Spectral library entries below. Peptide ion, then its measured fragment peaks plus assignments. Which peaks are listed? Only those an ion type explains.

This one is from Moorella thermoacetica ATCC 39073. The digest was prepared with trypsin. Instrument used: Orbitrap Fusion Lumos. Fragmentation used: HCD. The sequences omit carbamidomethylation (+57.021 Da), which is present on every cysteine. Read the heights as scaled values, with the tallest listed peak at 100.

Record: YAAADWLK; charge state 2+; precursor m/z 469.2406
<pre>
129.103 = 12 y1-H2O
130.087 = 6 y1-NH3
136.076 = 100 imm. Y
147.113 = 9 y1
159.092 = 11 imm. W
207.113 = 39 a2
235.108 = 15 b2
258.108 = 4 internal-AAD
260.197 = 9 y2
373.151 = 3 internal-ADW
444.187 = 5 internal-AADW
446.276 = 7 y3
561.301 = 4 y4
632.345 = 9 y5
703.378 = 28 y6
774.410 = 25 y7
</pre>
ID confidence: 90%

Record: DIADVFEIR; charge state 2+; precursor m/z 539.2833
<pre>
120.081 = 11 imm. F
158.092 = 2 y1-NH3
175.119 = 12 y1
201.124 = 100 a2
229.118 = 24 b2
271.177 = 2 y2-NH3
277.119 = 2 internal-FE
286.140 = 2 internal-ADV
288.203 = 15 y2
300.155 = 4 b3
415.182 = 6 b4
417.245 = 5 y3
564.315 = 25 y4
663.383 = 29 y5
778.410 = 34 y6
831.431 = 2 y7-H2O
849.447 = 96 y7
</pre>
ID confidence: 99%

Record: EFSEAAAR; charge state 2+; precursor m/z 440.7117
<pre>
120.081 = 32 imm. F
143.082 = 5 internal-AA
158.093 = 12 y1-NH3
175.119 = 49 y1
189.087 = 13 internal-SE-CO
199.071 = 14 internal-SE-H2O
217.082 = 18 internal-SE
229.130 = 14 y2-NH3
246.156 = 17 y2
249.124 = 54 a2
259.109 = 16 b2-H2O
270.107 = 3 internal-SEA-H2O
288.121 = 10 internal-SEA
293.652 = 3 y6-H2O++
300.165 = 8 y3-NH3
317.194 = 35 y3
346.141 = 11 b3-H2O
359.158 = 4 internal-SEAA
367.182 = 3 y7-H2O++
371.207 = 6 y4-NH3
376.189 = 16 y7++
388.230 = 94 y4
499.262 = 18 y5-H2O
517.274 = 35 y5
586.297 = 11 y6-H2O
604.305 = 100 y6
751.371 = 13 y7
</pre>
ID confidence: 99%

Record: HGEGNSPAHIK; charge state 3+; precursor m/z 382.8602
<pre>
110.072 = 100 imm. H
129.103 = 39 y1-H2O
130.087 = 28 y1-NH3
147.113 = 46 y1
195.088 = 34 b2
260.198 = 15 y2
283.178 = 22 y5++
306.119 = 14 b3-H2O
306.156 = 47 internal-PAH
322.187 = 17 internal-AHI
324.131 = 14 b3
363.141 = 19 b4-H2O
381.151 = 34 b4
397.256 = 25 y3
419.241 = 14 internal-PAHI
467.200 = 10 a5
468.293 = 35 y4
478.165 = 7 b5-NH3
495.195 = 70 b5
505.262 = 8 y10++
564.212 = 9 b6-H2O
565.201 = 13 b6-NH3
565.346 = 52 y5
582.229 = 14 b6
652.382 = 6 y6
733.289 = 10 b8-NH3
</pre>
ID confidence: 99%